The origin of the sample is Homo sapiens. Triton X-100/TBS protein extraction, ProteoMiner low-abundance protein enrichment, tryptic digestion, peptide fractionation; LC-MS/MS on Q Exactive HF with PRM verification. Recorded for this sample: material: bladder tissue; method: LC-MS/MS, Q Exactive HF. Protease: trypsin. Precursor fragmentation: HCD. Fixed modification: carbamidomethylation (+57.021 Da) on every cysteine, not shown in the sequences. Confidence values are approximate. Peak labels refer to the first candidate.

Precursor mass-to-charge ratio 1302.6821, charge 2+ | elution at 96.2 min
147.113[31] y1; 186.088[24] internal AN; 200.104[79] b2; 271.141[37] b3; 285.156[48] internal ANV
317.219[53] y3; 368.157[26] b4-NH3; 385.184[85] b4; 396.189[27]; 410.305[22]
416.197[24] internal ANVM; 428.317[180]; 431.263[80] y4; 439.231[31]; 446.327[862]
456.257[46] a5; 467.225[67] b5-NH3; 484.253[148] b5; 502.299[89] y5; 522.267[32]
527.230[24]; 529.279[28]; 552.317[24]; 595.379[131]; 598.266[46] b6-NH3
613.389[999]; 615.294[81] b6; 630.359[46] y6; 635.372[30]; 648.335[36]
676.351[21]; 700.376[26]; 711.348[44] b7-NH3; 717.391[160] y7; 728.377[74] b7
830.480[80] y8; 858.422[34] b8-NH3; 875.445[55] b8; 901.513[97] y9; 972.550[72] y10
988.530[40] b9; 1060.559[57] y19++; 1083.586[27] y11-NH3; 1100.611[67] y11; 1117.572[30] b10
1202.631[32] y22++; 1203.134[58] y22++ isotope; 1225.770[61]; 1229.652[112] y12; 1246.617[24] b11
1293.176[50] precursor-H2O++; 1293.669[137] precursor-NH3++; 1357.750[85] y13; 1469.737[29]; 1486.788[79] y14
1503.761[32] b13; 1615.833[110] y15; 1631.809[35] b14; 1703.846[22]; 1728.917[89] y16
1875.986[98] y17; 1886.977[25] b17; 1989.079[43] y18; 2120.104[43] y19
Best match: AQANVMLFLEEKEQAALSQANGIK picked at isotope +1
How sure: 90%
Theoretical neutral mass: 2602.3425 Da
Cleavages seen: 21 of 23
Order taken from the database: A1-Q2, G22-I23